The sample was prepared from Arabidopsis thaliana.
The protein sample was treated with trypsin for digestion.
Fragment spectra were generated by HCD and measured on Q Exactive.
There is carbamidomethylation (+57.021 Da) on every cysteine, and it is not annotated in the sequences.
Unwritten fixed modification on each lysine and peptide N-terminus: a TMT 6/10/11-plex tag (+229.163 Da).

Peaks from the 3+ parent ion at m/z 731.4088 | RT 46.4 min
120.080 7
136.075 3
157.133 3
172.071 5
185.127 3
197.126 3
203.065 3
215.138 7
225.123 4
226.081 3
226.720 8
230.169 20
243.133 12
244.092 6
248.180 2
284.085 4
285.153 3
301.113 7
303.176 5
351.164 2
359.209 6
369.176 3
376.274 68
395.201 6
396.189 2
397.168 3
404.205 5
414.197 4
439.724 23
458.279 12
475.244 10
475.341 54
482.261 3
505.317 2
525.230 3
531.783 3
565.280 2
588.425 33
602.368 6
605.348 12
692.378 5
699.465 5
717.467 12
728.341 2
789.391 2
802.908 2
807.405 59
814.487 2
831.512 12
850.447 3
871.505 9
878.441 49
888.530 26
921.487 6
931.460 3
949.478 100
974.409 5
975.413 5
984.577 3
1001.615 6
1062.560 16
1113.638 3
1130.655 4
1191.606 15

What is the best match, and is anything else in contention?
1. EVFSDAAIELGNELVK, probability 0.99

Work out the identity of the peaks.
immonium F at 120.080 | internal AI-CO at 157.133 | internal GN at 172.071 | internal AI at 185.127 | internal SD at 203.065 | internal IE-CO at 215.138 | internal IE-H2O at 225.123 | internal NE-H2O at 226.081 | cleaved tag at 230.169 | internal IE at 243.133 | internal NE at 244.092 | internal LGN at 285.153 | internal GNE at 301.113 | b1 at 359.209 | y1 at 376.274 | internal ELGN at 414.197 | b2 at 458.279 | y2 at 475.341 | y3 at 588.425 | b3 at 605.348 | b4 at 692.378 | y4-H2O at 699.465 | y4 at 717.467 | b5-H2O at 789.391 | b5 at 807.405 | y5-NH3 at 814.487 | y5 at 831.512 | a6 at 850.447 | y6-NH3 at 871.505 | b6 at 878.441 | y6 at 888.530 | a7 at 921.487 | b7-H2O at 931.460 | b7 at 949.478 | y7 at 1001.615 | b8 at 1062.560 | y8-NH3 at 1113.638 | y8 at 1130.655 | b9 at 1191.606